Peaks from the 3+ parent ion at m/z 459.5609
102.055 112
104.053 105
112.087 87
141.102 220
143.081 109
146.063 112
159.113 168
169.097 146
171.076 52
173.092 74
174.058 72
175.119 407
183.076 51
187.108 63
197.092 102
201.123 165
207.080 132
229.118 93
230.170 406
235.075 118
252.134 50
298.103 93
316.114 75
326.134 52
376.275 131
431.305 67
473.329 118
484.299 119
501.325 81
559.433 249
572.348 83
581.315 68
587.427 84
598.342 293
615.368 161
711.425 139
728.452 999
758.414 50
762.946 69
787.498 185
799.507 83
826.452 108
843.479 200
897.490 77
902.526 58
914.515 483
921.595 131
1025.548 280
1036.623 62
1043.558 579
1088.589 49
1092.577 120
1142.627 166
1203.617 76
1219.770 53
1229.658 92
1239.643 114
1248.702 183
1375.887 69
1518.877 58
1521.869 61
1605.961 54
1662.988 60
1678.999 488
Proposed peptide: [Acetyl]-MDADDSRAPK[TMT6plex]
How sure: 0.90
Monoisotopic mass: 1375.6605 Da; Error: +0.3 ppm; Intensity explained: 14%; Bond coverage: 6 of 9; From protein: ATP-dependent 6-phosphofructokinase, platelet type (PFKP, Q01813); Species: Homo sapiens; Measured neutral mass: 1375.661 Da; Order taken from the database: A3-D4, S6-A8
Annotation: 376.275 = y1+ | 473.329 = y2+ | 787.498 = y5+ | 902.526 = y6+ | 1088.589 = y8+ | 1203.617 = y9+ | 174.058 = b1+ | 146.063 = a1+ | 104.053 = immonium M | 112.087 = immonium R-NH3 | 230.170 = intact tag

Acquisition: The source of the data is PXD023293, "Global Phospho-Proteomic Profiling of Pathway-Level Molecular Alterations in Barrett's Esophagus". The material is from Homo sapiens. Recorded for this sample: material: esophageal biopsy; multiplexed: Barrett's esophagus, paired adjacent normal and non-Barrett's control biopsies. Protein cleavage by trypsin. MS used: Q Exactive HF-X. Fragments with a clear isotope pattern were recalculated as singly charged ions.